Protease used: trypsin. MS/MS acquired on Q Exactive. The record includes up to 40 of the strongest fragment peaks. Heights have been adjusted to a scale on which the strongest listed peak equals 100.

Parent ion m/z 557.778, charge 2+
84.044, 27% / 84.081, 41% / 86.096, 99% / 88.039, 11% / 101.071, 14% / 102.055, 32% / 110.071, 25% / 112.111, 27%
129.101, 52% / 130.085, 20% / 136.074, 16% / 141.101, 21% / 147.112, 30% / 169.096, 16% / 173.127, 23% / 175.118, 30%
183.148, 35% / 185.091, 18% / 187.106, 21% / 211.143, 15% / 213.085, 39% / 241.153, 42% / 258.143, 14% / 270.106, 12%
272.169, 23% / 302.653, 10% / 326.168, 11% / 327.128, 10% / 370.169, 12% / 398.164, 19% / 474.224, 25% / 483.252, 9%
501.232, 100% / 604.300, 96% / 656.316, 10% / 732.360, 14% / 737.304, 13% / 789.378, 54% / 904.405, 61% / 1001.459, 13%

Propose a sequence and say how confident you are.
{"LPDGGAPSASSR": "99%"}

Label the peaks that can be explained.
imm(L/I) 86.096 | imm(D) 88.039 | int(AP-CO) 141.101 | int(AP) 169.096 | y_1 175.118 | a_2 183.148 | int(PS) 185.091 | b_2 211.143 | int(PD) 213.085 | int(PDG) 270.106 | y_6++ 302.653 | b_3 326.168 | int(PDGG) 327.128 | int(PDGGA) 398.164 | y_11++ 501.232 | y_6 604.300 | y_8 732.360 | y_9 789.378 | y_10 904.405 | y_11 1001.459

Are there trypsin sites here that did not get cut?
No site was missed.

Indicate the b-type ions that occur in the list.
b2 and b3.

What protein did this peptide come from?
Family with sequence similarity 135 member A (FAM135A, A0A671WZA4), residues 740 to 751.